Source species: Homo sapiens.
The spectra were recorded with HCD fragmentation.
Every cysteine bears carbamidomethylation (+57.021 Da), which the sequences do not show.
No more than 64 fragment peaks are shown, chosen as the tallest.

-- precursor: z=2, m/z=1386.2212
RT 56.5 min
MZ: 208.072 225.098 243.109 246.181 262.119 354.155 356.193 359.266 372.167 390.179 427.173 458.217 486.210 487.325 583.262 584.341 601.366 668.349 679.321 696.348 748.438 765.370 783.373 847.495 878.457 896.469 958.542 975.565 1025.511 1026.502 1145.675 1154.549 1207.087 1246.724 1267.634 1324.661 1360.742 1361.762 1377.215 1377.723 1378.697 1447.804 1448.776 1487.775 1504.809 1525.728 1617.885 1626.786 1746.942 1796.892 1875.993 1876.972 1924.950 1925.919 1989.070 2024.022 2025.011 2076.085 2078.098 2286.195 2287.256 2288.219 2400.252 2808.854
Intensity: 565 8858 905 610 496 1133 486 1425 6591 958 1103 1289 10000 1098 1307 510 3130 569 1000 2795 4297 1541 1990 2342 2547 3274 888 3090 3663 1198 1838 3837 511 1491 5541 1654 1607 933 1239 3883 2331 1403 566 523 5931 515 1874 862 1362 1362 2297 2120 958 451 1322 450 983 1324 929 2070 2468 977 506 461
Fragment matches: 225.098: b(2)+, 243.109: NQ internal, 246.181: y(2)+, 262.119: FN internal, 354.155: b(3)-H2O+, 356.193: NQI internal, 359.266: y(3)+, 372.167: b(3)+, 390.179: FNQ internal, 458.217: a(4)+, 486.210: b(4)+, 487.325: y(4)+, 583.262: b(5)+, 584.341: y(5)-NH3+, 601.366: y(5)+, 668.349: a(6)+, 679.321: b(6)-NH3+, 696.348: b(6)+, 748.438: y(6)+, 765.370: b(7)-H2O+, 783.373: b(7)+, 847.495: y(7)+, 878.457: b(8)-H2O+, 896.469: b(8)+, 958.542: y(8)-NH3+, 975.565: y(8)+, 1025.511: b(9)+, 1145.675: y(10)+, 1154.549: b(10)+, 1207.087: b(22)++, 1246.724: y(11)+, 1267.634: b(11)+, 1324.661: b(12)+, 1360.742: y(12)+, 1377.215: prec-H2O++, 1377.723: prec-NH3++, 1447.804: y(13)+, 1487.775: y(14)-NH3+, 1504.809: y(14)+, 1525.728: b(14)+, 1617.885: y(15)+, 1626.786: b(15)+, 1746.942: y(16)+, 1796.892: b(17)+, 1875.993: y(17)+, 1924.950: b(18)+, 1989.070: y(18)+, 2024.022: b(19)+, 2025.011: b(19)+ isotope, 2076.085: y(19)+, 2286.195: y(21)+, 2400.252: y(22)+
Matches:
1) SHFNPLSLEELGSNTGIQVFNQIVK [confident]
Modifications: none
Mass error: -0.4 ppm
Matched intensity: 89%
Backbone bonds with an ion: 21 of 24
Organism: Homo sapiens
Measured neutral mass: 2770.428 Da
Residues whose order the peaks leave open: S1-H2, G16-I17, V24-K25